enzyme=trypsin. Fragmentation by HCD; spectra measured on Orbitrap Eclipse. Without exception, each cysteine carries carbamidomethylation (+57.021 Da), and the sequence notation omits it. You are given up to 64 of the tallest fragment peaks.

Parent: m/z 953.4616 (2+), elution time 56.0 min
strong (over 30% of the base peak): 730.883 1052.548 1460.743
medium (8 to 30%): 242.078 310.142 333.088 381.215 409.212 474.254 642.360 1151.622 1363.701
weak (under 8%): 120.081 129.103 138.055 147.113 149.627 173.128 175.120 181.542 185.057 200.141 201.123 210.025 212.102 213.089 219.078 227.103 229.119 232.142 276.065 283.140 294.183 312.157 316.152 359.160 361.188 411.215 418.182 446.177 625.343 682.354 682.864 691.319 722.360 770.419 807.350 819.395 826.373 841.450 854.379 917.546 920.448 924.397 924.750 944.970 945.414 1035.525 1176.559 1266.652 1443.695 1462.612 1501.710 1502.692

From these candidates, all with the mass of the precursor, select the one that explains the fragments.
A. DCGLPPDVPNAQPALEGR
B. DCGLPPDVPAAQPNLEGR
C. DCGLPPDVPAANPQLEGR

A - DCGLPPDVPNAQPALEGR.

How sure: confident
Assignments: 175.120 y1 | 212.102 int. PN | 213.089 int. PD | 232.142 y2 | 276.065 b2 | 283.140 int. PNA | 310.142 int. PPD | 312.157 int. PDV | 333.088 b3 | 361.188 y3 | 409.212 int. PPDV | 446.177 b4 | 642.360 y6 | 682.354 y13(2+) | 722.360 y14-17(2+) | 730.883 y14(2+) | 770.419 y7 | 841.450 y8 | 854.379 b8 | 1035.525 y10-17 | 1052.548 y10 | 1151.622 y11 | 1266.652 y12 | 1363.701 y13 | 1460.743 y14